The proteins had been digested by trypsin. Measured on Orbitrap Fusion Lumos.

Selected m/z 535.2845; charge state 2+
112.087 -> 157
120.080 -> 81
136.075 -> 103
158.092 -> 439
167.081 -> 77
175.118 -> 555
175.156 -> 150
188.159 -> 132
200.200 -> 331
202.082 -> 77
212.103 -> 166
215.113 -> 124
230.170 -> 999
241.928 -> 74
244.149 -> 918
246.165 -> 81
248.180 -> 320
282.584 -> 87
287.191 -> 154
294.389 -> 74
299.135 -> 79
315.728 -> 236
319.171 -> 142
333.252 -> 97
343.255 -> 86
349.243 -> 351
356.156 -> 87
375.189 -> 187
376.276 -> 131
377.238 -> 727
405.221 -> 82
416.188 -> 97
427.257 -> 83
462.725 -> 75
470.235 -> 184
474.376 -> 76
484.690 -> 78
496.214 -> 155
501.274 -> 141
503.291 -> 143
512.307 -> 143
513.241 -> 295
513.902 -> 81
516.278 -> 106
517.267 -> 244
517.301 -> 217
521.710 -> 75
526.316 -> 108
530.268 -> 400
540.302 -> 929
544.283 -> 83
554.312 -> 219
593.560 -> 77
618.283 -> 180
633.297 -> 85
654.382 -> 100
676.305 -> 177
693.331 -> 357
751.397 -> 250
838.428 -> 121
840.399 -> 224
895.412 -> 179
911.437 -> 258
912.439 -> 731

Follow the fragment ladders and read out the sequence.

The precursor is at m/z 535.2845, its charge is 2+, and its neutral mass is 1068.554 Da.

From the C-terminus, the y series, with water plus one proton (19.018) as its origin:
y1 175.118: +156.100 = R
y3 319.171: +144.053 = a gap, perhaps G + S
y5 530.268: +211.097 = a gap, perhaps N + P
y6 693.331: +163.063 = Y
Subtract the last y ion from the whole peptide (MH+): 376.23 = F with the terminal +229.16

The b series goes from the N-terminus, and its starting value is a proton (1.007):
b1 377.238: +376.231 = F with the terminal +229.16
b2 540.302: +163.064 = Y
b4 751.397: +211.095 = a gap, perhaps N + P
b5 838.428: +87.031 = S
Whole peptide (MH+, less water) minus the last b ion: 213.12 = a gap, perhaps G + R, or N + V

Between the cleavages of b 838.428 and y 175.118, by the precursor mass: 57.02 = G

That gives [TMT6plex]-FY[211.095 Da]SGR; these steps do not settle the rest.

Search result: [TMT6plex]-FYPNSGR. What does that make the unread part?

PN accounts for the 211.095 gap (calc. 211.096).
The peptide's calculated mass is 1068.556 Da.

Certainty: 0.95
Peak assignments: 175.118: y1 | 319.171: y3 | 530.268: y5 | 693.331: y6 | 377.238: b1 | 540.302: b2 | 751.397: b4 | 838.428: b5 | 158.092: y1-NH3 | 215.113: y2-NH3 | 416.188: y4-NH3 | 513.241: y5-NH3 | 676.305: y6-NH3 | 349.243: a1 | 512.307: a2 | 299.135: int. PNS | 356.156: int. PNSG | 112.087: immonium R-NH3 | 120.080: immonium F | 136.075: immonium Y | 230.170: whole tag